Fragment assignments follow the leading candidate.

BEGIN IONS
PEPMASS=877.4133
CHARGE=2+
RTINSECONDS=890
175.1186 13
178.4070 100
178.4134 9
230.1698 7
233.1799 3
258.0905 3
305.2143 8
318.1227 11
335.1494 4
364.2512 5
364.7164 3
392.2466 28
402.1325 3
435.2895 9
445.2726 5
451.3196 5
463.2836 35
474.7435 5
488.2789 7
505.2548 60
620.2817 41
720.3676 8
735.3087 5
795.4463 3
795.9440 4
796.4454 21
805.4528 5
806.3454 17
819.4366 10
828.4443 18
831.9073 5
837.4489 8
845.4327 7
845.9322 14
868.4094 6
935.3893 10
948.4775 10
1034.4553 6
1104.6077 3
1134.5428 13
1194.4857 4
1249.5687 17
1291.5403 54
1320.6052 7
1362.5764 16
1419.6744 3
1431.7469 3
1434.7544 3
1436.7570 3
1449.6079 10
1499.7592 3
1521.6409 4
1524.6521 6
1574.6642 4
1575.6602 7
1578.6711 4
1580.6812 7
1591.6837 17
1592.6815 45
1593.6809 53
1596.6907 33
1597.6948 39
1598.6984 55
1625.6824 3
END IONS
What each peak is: 505.2548: y4 | 1291.5403: y11 | 620.2817: y5 | 463.2836: b2 | 392.2466: b1 | 806.3454: y7 | 1249.5687: b9 | 1362.5764: y12 | 1134.5428: b8 | 175.1186: y1 | 318.1227: y2-NH3 | 819.4366: b5 | 948.4775: b6 | 935.3893: y8 | 435.2895: a2 | 305.2143: intact tag | 720.3676: b4 | 1320.6052: b10 | 1034.4553: y9 | 868.4094: parent-H2O^2 | 445.2726: b2-H2O | 735.3087: y6 | 364.2512: a1 | 335.1494: y2 | 1194.4857: y10 | 258.0905: int. PC(+57.02) | 1419.6744: b11
Leading candidate: (+304.21)-SAPC(+57.02)VEADDAVC(+57.02)R [0.99]
Modified residues: a TMTpro tag on the N-terminus, carbamidomethylation on C4 and carbamidomethylation on C12; Molecular formula: C64[13C]7H117N19[15N]2O26S2; Monoisotopic mass: 1752.8096 Da; Mass error: +1.4 ppm; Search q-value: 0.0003; Protein: Tumor necrosis factor receptor superfamily member 16 (NGFR, P08138); Taxon: Homo sapiens; Observed mass: 1752.812 Da; Order taken from the database: none

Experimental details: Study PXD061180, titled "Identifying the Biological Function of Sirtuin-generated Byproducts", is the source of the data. The sample was taken from Homo sapiens. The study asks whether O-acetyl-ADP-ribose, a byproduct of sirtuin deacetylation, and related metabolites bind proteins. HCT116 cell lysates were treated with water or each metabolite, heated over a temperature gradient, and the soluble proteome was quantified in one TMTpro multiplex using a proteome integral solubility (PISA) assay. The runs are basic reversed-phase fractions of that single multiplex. Enzymatic digestion was performed using trypsin. Measured on Orbitrap Fusion Lumos (HCD).